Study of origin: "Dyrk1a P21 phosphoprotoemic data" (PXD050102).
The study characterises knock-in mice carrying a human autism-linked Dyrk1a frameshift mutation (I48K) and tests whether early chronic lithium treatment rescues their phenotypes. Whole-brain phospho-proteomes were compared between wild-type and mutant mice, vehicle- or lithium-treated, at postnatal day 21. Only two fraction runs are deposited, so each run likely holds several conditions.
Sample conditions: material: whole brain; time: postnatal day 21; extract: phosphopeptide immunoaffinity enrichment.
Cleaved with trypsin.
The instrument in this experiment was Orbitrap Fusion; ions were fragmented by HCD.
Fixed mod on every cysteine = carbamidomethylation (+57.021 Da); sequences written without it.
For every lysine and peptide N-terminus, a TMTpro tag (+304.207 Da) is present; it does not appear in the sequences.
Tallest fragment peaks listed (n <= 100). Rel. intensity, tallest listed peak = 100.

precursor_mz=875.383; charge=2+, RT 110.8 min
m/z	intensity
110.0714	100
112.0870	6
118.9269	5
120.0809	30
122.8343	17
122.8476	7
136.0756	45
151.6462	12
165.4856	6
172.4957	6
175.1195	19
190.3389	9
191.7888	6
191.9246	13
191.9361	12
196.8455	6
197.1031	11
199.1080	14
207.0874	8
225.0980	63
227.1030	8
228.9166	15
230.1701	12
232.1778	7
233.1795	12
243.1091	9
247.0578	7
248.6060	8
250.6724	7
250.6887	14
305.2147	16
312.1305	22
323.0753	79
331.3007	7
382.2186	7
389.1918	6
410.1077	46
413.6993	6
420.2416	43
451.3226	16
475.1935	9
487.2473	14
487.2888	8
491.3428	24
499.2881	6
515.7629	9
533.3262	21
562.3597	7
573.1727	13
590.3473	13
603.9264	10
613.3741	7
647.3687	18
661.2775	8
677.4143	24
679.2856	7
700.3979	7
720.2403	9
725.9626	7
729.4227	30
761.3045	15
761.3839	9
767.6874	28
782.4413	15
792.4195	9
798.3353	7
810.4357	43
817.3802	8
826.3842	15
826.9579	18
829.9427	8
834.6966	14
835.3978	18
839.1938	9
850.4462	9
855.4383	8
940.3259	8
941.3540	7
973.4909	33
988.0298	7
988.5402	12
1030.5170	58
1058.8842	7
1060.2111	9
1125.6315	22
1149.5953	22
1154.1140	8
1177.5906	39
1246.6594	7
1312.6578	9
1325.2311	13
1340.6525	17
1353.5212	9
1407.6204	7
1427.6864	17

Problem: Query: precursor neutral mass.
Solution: 1748.751 Da = 2 × (m/z − 1.00728).

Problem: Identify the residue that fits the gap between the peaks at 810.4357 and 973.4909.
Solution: That is a gap of 163.0552, so it matches tyrosine (Y) (residue mass 163.0633).

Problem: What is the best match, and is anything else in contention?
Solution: DIGGYYGFYSHS[Phospho]
Reliability: strong
Also possible: DIGGYYGFYS[Phospho]HS [very weak]
Positional isomers that this scan does not fully resolve.

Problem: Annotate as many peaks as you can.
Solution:
* 110.0714 = imm(H)
* 120.0809 = imm(F)
* 136.0756 = imm(Y)
* 225.0980 = y2-H3PO4
* 305.2147 = cleaved tag
* 312.1305 = y3-H3PO4
* 323.0753 = y2
* 410.1077 = y3
* 420.2416 = b1
* 475.1935 = y4-H3PO4
* 533.3262 = b2
* 573.1727 = y4
* 590.3473 = b3
* 647.3687 = b4
* 679.2856 = y6-H3PO4
* 720.2403 = y5
* 782.4413 = a5
* 792.4195 = b5-H2O
* 810.4357 = b5
* 826.3842 = prec-H3PO4(2+)
* 940.3259 = y7
* 973.4909 = b6
* 1030.5170 = b7
* 1149.5953 = a8
* 1177.5906 = b8
* 1312.6578 = a9
* 1340.6525 = b9
* 1427.6864 = b10

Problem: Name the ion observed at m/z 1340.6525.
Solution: The identity of the m/z 1340.6525 peak is b9: the first 9 residues (DIGGYYGFY), charge 1+.

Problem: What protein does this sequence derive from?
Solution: T-box brain protein 1 (Tbr1, Q64336), residues 670 to 681.